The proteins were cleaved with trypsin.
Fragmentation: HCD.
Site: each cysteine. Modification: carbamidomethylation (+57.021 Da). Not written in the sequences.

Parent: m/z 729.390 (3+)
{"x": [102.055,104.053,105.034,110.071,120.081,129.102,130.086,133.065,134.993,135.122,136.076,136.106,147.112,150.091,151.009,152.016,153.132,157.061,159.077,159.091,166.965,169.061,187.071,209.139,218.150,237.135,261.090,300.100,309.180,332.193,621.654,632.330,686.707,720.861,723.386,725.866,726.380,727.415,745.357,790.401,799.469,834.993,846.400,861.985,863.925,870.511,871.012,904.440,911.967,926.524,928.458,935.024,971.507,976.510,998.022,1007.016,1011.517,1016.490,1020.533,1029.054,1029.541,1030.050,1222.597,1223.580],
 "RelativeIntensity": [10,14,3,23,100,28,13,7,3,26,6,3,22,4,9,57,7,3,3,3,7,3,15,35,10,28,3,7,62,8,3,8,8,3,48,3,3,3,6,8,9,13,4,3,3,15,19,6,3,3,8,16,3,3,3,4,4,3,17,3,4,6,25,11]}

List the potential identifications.
EGMEAAVEKQRVREEILAK
Confidence: very high, 99%
Competing matches: none

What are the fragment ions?
m/z 723.39: p-H2O+++
m/z 129.10: y1-H2O
m/z 147.11: y1
m/z 871.01: y15++ isotope
m/z 1020.53: b18++
m/z 935.02: y16++
m/z 187.07: b2
m/z 870.51: y15++
m/z 104.05: imm(M)
m/z 130.09: y1-NH3
m/z 834.99: y14++
m/z 102.06: a1
m/z 218.15: y2
m/z 799.47: y13++
m/z 928.46: b16++
m/z 300.10: b3-H2O
m/z 1011.52: b18-H2O++
m/z 861.99: y15-NH3++
m/z 926.52: y16-NH3++
m/z 976.51: b17-NH3++
m/z 1029.05: y18++
m/z 169.06: b2-H2O
m/z 159.08: a2

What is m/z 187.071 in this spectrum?
The annotation at m/z 187.071 is b2, which stands for the first 2 residues (EG), charge 1+.